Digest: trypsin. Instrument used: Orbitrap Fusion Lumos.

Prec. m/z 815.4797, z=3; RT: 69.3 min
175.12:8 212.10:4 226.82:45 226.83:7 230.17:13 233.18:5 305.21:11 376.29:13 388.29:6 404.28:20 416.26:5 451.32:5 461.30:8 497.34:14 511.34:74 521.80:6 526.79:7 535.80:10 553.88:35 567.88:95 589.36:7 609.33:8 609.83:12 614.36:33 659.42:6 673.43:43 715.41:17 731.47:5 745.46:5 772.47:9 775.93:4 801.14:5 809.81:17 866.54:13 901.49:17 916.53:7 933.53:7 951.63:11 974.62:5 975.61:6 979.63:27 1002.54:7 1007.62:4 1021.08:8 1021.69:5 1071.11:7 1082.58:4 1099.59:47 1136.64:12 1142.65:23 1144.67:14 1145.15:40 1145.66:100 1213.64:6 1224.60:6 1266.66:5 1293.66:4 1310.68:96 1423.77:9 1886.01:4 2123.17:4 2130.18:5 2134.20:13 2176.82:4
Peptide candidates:
1. [TMTpro]-VGQK[TMTpro]IPNPTWTPTAGIR (very strong)
Elemental formula: C99[13C]14H184N26[15N]4O29
Error: -1.0 ppm
Share of listed intensity explained: 52%
Backbone bonds with an ion: 13 of 16
Peak identities: y1 (175.12), int. PN (212.10), tag ion (305.21), a1 (376.29), b1 (404.28), y4 (416.26), b2 (461.30), b4^2+ (511.34), b5^2+ (567.88), b3 (589.36), y6 (614.36), b7^2+ (673.43), y7 (715.41), int. GQK[TMTpro]I (731.47), b9^2+ (772.47), prec-NH3^3+ (809.81), y8 (901.49), y9 (1002.54), y16^2+ (1021.08), y10 (1099.59), y11 (1213.64), y12-NH3 (1293.66), y12 (1310.68), y13 (1423.77)